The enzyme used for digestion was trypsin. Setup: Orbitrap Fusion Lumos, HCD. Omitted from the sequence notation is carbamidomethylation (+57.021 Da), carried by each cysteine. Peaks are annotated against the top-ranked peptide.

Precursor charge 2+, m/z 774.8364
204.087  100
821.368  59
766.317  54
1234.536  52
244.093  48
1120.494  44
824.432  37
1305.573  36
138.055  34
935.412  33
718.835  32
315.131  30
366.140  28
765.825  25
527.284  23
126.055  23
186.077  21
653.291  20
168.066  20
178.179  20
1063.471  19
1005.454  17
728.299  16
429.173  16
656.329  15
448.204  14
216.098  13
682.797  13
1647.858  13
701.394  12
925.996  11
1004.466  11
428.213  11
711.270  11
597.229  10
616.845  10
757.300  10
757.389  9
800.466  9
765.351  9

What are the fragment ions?
m/z 821.368: y7
m/z 766.317: prec-17^2
m/z 1234.536: y12
m/z 244.093: b2
m/z 1120.494: y11
m/z 1305.573: y13
m/z 935.412: y8
m/z 315.131: b3
m/z 765.825: prec-18^2
m/z 653.291: y13^2
m/z 1063.471: y10
m/z 728.299: b8
m/z 429.173: b4
m/z 448.204: y4
m/z 216.098: a2
m/z 711.270: b8-17
m/z 597.229: b7-17

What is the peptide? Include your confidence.
1) NEANGGANPFEDDAK 99%

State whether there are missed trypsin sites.
It has none.

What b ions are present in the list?
b2, b3, b4 and b8.

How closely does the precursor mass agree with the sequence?
Calculated m/z 774.8317 implies an error of +6.1 ppm.